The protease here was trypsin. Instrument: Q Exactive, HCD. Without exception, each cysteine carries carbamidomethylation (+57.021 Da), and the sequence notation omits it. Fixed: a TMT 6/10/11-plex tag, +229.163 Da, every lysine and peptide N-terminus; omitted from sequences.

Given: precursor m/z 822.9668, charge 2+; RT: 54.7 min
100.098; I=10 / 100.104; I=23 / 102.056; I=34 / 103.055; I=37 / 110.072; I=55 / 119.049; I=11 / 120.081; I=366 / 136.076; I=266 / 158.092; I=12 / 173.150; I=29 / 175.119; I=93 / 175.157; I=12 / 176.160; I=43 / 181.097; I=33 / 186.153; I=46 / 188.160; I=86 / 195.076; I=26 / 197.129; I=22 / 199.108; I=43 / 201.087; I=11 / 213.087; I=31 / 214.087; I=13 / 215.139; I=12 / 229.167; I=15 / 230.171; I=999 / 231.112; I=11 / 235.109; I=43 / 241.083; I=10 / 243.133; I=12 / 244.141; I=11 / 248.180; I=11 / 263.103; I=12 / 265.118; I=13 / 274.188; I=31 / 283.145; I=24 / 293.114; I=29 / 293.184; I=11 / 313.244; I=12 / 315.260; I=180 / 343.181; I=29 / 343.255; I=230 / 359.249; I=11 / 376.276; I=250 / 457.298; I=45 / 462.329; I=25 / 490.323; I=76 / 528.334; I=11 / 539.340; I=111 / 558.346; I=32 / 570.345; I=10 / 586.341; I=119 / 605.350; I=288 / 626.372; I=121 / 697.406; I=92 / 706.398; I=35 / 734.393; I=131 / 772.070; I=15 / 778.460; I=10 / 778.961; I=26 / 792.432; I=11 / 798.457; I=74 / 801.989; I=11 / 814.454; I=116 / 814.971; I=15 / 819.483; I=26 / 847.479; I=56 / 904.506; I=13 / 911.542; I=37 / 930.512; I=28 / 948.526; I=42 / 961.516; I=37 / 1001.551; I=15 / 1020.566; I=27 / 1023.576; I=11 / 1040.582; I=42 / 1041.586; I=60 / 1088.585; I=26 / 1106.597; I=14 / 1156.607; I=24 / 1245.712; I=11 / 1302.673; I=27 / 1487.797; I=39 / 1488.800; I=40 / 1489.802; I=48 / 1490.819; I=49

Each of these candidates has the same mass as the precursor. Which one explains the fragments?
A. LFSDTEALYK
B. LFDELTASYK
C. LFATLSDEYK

Candidate B: LFDELTASYK. Ion types: b and y; matched: 6 for A, 15 for B and 6 for C.

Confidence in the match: 99%
Ion assignments: immonium E (102.06) | immonium F (120.08) | immonium Y (136.08) | internal LT-H2O (197.13) | internal LT (215.14) | whole tag (230.17) | internal FD-CO (235.11) | internal EL (243.13) | internal FD (263.10) | a1 (315.26) | b1 (343.26) | y1-NH3 (359.25) | y1 (376.28) | a2 (462.33) | b2 (490.32) | y2 (539.34) | b3 (605.35) | y3 (626.37) | y4 (697.41) | a4 (706.40) | b4 (734.39) | y5 (798.46) | prec-NH3²⁺ (814.45) | a5 (819.48) | b5 (847.48) | y6 (911.54) | b6-H2O (930.51) | b6 (948.53) | b7-H2O (1001.55) | y7 (1040.58) | b8-H2O (1088.59) | b8 (1106.60) | y9 (1302.67)